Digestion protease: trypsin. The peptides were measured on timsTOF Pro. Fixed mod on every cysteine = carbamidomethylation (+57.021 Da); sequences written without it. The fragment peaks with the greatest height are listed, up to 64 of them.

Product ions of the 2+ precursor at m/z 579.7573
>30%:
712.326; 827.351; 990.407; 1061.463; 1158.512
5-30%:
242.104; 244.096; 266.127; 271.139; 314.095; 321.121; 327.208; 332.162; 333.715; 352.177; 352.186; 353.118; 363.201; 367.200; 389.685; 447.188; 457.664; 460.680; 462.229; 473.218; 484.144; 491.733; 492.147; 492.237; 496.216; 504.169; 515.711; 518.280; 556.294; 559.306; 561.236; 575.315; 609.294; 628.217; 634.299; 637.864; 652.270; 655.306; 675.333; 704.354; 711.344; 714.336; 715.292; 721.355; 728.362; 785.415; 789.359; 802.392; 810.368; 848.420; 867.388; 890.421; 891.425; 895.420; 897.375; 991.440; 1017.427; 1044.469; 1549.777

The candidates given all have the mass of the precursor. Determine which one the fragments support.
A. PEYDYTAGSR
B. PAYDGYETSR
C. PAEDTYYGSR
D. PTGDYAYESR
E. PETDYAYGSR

The peptide is PAYDGYETSR (B). Counting the matched b and y ions gives 2 for A, 10 for B, 3 for C, 2 for D and 2 for E.

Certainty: 99%
Fragment ions:
b3	332.16
y3	363.20
b4	447.19
y4	492.24
y5	655.31
y6	712.33
y7	827.35
b8	897.38
y8	990.41
y9	1061.46
prec	1158.51